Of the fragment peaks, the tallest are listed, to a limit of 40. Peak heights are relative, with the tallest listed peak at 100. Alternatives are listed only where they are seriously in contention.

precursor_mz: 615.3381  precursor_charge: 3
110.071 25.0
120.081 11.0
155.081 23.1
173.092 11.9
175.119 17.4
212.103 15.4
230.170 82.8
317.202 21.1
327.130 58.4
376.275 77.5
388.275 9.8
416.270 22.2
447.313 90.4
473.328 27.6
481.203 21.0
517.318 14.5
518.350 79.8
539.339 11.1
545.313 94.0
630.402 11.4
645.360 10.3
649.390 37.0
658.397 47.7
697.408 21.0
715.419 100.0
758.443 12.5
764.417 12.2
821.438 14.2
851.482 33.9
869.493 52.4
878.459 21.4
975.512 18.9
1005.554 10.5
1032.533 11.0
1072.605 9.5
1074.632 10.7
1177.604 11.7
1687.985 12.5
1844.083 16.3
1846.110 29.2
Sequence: (tmt)-SVELGPGPGGDMAAK(tmt)
How sure: 0.99
Alternative assignments: none
Modified residues: a TMT 6/10/11-plex tag on the N-terminus and a TMT 6/10/11-plex tag on K15 | Calculated monoisotopic mass: 1842.9915 Da | Precursor error: +0.5 ppm | Intensity explained: 83% | Cleavages seen: 14 of 14 | Protein match: Potassium-transporting ATPase alpha chain 1 (ATP4A, P20648) | Residues: 11-25 | Species: Homo sapiens | Specificity: one end was not made by the enzyme
Peak annotations: 155.081 is internal GP; 212.103 is internal GPG; 230.170 is intact tag; 317.202 is b1; 327.130 is internal PGGD; 376.275 is y1; 388.275 is a2; 416.270 is b2; 447.313 is y2; 481.203 is internal PGPGGD; 517.318 is a3; 518.350 is y3; 545.313 is b3; 630.402 is a4; 649.390 is y4; 658.397 is b4; 697.408 is b5-H2O; 715.419 is b5; 764.417 is y5; 821.438 is y6; 851.482 is b7-H2O; 869.493 is b7; 878.459 is y7; 975.512 is y8; 1005.554 is b9-H2O; 1032.533 is y9; 1177.604 is b11-H2O

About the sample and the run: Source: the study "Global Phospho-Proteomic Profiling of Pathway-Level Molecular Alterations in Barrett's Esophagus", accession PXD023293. In terms of species, the sample is from Homo sapiens. Conditions of this sample: material: esophageal biopsy; multiplexed: Barrett's esophagus, paired adjacent normal and non-Barrett's control biopsies. Digestion of the proteins employed trypsin. The data come from Q Exactive HF-X. Charge deconvolution was applied to those fragments whose charge was readable.